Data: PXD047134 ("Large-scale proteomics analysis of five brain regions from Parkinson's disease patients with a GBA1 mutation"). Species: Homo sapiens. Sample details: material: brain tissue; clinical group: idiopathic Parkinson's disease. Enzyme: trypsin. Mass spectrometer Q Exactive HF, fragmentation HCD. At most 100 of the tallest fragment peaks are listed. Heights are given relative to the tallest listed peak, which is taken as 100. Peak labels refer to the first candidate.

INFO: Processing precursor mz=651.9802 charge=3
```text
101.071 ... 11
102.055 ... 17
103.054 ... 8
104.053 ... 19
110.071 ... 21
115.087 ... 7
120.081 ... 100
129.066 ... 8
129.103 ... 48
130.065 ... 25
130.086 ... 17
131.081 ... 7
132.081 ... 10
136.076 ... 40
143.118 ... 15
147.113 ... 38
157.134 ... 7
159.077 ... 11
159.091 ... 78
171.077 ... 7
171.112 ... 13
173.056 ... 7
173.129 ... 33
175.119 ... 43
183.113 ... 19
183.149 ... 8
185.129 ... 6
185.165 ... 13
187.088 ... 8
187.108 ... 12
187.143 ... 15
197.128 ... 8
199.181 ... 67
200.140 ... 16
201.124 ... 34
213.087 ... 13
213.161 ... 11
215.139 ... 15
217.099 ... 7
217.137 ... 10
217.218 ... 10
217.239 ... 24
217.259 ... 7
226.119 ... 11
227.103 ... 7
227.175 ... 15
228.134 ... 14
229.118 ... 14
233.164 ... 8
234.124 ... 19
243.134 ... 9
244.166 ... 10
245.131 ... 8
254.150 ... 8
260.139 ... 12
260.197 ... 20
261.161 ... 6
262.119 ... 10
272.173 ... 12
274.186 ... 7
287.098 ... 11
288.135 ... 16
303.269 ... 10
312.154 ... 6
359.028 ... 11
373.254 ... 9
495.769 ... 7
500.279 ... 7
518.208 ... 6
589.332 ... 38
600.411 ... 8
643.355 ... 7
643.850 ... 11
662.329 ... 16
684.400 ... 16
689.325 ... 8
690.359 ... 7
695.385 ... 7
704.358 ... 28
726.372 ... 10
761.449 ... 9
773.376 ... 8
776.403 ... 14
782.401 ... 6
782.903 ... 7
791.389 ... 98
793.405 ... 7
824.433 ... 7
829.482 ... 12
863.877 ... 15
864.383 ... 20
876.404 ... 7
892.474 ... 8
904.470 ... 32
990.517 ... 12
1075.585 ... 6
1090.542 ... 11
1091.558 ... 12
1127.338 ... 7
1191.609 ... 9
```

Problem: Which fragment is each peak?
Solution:
ion	m/z
imm F	120.081
y7	791.389
imm W	159.091
y1	175.119
y5	589.332
y8	904.470
y6	704.358
b8	864.383
imm E	102.055
b3	287.098
y9	1090.542
y10	1191.609
y3	373.254
y7-H2O	773.376
y2	274.186
b2	173.056

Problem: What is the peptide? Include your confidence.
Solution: GDNFETVTWLSDSEVVR (very strong)